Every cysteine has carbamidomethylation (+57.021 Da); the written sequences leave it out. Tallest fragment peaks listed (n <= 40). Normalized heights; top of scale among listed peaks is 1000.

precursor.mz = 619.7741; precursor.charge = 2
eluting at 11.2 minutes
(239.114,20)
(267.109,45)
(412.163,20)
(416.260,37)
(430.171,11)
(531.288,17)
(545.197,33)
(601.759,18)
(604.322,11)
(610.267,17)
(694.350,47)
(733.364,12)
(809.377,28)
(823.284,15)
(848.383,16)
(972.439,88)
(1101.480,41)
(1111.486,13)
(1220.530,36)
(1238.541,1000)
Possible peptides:
* HEYDYDALGR - high, 99%
Mods: none | Elemental formula: C54H75N15O19 | Calculated monoisotopic mass: 1237.5364 Da | Matched intensity: 92% | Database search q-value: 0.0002 | Protein's organism: Akkermansia muciniphila | Observed mass: 1237.534 Da | Order taken from the database: A7-R10
Peaks accounted for: prec (1238.541); y8 (972.439); y6 (694.350); b2 (267.109); y9 (1101.480); y4 (416.260); b4 (545.197); y7 (809.377); a2 (239.114); b3-H2O (412.163); y5 (531.288); b6 (823.284); b3 (430.171)

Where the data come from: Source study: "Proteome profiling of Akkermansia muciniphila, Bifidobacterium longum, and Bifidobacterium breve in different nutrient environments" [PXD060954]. The biological source of the sample is Akkermansia muciniphila ATCC BAA-835. The protease used was trypsin. Source instrument: timsTOF Pro.